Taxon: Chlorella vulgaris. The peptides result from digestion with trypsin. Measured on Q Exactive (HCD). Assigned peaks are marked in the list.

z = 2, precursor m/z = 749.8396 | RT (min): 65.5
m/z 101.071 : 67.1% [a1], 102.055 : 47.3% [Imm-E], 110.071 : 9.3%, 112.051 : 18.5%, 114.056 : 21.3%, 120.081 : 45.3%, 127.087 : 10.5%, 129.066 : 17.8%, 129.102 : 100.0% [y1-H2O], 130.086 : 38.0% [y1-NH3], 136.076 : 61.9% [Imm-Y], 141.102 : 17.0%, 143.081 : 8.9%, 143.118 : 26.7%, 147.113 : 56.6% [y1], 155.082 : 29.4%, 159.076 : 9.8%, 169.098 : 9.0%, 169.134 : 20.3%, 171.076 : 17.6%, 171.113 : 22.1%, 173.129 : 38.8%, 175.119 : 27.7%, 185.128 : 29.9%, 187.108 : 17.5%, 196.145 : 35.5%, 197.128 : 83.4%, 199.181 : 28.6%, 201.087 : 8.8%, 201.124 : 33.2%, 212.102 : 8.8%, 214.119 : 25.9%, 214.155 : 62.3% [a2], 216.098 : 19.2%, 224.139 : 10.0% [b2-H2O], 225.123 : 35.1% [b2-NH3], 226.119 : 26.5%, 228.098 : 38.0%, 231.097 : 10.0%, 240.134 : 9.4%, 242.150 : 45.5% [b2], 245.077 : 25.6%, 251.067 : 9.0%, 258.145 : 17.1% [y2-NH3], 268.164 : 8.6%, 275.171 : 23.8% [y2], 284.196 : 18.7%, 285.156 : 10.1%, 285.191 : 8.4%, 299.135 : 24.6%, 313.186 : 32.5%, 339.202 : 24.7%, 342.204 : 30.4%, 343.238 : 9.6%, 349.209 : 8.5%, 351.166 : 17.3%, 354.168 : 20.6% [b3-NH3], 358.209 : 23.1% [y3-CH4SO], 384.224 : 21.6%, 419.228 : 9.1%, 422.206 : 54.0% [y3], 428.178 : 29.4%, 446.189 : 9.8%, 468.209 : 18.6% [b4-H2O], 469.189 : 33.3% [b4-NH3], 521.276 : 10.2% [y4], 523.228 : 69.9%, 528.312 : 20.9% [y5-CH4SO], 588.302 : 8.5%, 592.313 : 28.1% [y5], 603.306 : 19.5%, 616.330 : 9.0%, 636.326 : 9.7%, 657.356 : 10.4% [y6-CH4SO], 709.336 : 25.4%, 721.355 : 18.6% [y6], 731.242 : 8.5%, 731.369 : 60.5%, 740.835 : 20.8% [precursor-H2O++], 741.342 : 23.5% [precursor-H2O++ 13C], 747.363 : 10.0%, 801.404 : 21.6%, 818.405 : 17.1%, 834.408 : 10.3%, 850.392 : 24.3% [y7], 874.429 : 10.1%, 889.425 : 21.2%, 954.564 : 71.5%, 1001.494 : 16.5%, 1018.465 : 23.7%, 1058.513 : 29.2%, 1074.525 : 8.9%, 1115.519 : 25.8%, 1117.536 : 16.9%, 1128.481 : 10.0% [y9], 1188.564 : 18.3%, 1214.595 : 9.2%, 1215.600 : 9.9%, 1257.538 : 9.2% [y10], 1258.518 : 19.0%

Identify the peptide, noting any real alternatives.
QLEDYEEAVM(ox)QK (99%)

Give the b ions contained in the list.
b2.